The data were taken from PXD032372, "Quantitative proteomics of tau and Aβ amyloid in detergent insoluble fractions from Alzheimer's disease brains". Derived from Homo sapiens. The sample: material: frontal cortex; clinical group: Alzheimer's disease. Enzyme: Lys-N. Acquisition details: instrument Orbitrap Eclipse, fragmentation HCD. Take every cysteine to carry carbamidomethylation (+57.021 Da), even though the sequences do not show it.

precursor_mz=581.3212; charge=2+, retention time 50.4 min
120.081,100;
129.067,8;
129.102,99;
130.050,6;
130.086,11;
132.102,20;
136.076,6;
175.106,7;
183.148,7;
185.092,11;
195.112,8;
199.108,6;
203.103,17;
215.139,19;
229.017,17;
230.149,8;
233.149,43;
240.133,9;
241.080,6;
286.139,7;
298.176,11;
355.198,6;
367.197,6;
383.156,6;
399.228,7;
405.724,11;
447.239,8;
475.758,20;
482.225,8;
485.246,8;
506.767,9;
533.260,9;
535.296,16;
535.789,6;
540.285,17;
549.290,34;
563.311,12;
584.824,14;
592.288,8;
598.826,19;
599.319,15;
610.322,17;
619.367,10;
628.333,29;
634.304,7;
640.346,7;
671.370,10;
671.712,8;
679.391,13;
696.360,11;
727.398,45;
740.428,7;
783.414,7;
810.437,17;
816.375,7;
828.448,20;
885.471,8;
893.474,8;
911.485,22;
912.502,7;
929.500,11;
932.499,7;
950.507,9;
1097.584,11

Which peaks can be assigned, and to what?
132.102	y1+ +L
233.149	y2+ +T
628.333	b6+
727.398	b7+ +V
828.448	b8+ +T
929.500	b9+ +T
215.139	y2-H2O+
610.322	b6-H2O+
355.198	b7-H2O++
810.437	b8-H2O+
405.724	b8-H2O++
911.485	b9-H2O+
506.767	b10-H2O++
286.139	int. SPT
298.176	int. PTV
399.228	int. PTVT

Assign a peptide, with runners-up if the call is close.
1. KVDSPTVTTTL, high